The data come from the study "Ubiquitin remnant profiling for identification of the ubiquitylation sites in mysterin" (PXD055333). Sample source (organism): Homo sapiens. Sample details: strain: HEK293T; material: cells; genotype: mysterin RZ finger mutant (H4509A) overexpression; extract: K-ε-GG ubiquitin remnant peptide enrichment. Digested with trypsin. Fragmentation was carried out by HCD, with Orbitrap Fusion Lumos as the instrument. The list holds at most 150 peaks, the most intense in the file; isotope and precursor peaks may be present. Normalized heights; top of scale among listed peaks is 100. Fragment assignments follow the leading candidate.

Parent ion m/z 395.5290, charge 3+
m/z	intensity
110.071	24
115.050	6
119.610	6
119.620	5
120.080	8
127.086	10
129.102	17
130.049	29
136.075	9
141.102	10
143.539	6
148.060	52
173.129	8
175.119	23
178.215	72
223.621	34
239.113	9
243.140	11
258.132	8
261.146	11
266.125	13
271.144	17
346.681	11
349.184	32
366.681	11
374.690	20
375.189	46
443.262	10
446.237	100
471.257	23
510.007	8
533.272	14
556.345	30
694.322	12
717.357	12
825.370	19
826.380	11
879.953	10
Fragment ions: 110.071: imm H, 130.049: y1-H2O, 148.060: y1, 261.146: y2, 266.125: b2, 694.322: b5, 825.370: b6, 826.380: b6+i
Top hit: HQK[GG]GEMVLE - 0.99
Calculated mass: 1183.5656 Da; Precursor error: -0.3 ppm; Explained intensity: 23%; Protein: Sphingolipid delta(4)-desaturase DES1 (DEGS1, O15121); Position in protein: 315-323; Protein's organism: Homo sapiens; Measured neutral mass: 1183.565 Da; Order not fixed by the main ion series: H1-Q2, K3-E5